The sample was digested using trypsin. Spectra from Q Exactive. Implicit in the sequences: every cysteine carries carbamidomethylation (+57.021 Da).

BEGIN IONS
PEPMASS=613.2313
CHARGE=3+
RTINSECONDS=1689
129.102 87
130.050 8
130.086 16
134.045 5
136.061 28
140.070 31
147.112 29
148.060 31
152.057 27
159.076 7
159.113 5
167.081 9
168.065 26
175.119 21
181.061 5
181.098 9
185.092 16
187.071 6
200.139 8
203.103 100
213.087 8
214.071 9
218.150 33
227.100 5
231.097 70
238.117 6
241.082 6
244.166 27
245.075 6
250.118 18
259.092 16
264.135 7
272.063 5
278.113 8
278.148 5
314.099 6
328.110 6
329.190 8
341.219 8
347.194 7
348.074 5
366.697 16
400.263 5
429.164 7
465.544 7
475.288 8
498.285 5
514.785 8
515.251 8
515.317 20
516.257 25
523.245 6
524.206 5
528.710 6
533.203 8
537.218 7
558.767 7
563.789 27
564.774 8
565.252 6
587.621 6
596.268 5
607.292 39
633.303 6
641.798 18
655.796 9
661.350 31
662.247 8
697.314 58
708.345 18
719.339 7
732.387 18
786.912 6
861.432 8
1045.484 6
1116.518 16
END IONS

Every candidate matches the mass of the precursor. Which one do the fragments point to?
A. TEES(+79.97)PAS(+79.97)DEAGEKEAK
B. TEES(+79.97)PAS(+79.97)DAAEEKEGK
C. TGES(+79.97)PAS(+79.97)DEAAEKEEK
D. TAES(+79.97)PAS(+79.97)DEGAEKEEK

(A)

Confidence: firm, 99%
Peak identities: y1 +K = 147.112, y2 +A = 218.150, y3 +E = 347.194, y4 +K = 475.288, y6 +GE = 661.350, y7 +A = 732.387, y7(2+) = 366.697, y8 +E = 861.432, b2 +TE = 231.097, y1-H2O = 129.102, y1-NH3 = 130.086, y2-H2O = 200.139, y10-H3PO4 = 1045.484, y10-H3PO4(2+) = 523.245, y11-H3PO4 = 1116.518, y11-H3PO4(2+) = 558.767, y12-H3PO4(2+) = 607.292, b2-H2O = 213.087, b4-H3PO4 = 429.164, a2 = 203.103